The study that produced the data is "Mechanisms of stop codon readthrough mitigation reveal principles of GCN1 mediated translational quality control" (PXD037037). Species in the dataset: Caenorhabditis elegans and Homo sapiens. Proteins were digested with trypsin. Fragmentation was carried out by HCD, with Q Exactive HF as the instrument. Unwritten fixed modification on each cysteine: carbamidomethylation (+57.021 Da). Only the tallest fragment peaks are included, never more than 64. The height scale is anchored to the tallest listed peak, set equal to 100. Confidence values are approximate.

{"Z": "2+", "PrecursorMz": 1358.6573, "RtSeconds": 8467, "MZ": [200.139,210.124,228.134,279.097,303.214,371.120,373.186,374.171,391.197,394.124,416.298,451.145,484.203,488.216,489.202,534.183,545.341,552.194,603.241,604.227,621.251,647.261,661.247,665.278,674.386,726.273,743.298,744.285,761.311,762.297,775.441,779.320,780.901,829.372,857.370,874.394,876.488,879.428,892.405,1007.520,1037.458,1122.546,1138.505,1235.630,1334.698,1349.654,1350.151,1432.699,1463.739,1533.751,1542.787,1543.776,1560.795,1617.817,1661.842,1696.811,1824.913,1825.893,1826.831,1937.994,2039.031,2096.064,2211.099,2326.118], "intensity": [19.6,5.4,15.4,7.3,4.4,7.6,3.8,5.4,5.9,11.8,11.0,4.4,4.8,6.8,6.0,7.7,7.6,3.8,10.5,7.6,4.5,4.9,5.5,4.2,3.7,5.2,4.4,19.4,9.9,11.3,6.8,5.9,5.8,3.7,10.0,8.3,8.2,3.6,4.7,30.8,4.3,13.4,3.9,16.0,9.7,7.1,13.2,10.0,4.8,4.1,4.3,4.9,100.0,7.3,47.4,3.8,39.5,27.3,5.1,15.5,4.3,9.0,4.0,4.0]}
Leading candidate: QVYDDGTLYTPEVLDMTTEELRK (high)
Modifications: none; Elemental formula: C118H186N28O43S; Theoretical neutral mass: 2715.2949 Da; Precursor mass error: +1.9 ppm; Cleavages seen: 19 of 22; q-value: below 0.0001; Protein: Large ribosomal subunit protein uL10 (rplp-0, Q93572)
Assignments:
1560.80	y13
1661.84	y14
1824.91	y15
1007.52	y8
200.14	a2
1235.63	y10
1937.99	y16
228.13	b2
1122.55	y9
1350.15	parent-NH3++
394.12	internal YDD
762.30	b7-NH3
416.30	y3
603.24	b5-H2O
761.31	b7-H2O
1334.70	y11
2096.06	y18
874.39	b8-H2O
876.49	y7
604.23	b5-NH3
545.34	y4
279.10	internal YD
1349.65	parent-H2O++
488.22	b4-H2O
489.20	b4-NH3
779.32	b7
391.20	b3
780.90	y13++
661.25	b6-NH3
374.17	b3-NH3
210.12	b2-H2O
1543.78	y13-NH3
1463.74	y12
892.41	b8
621.25	b5
451.15	internal YDDG
303.21	y2
1542.79	y13-H2O
1037.46	b9-H2O
2039.03	y17
2211.10	y19
2326.12	y20
1138.51	b10-H2O
373.19	b3-H2O
674.39	y5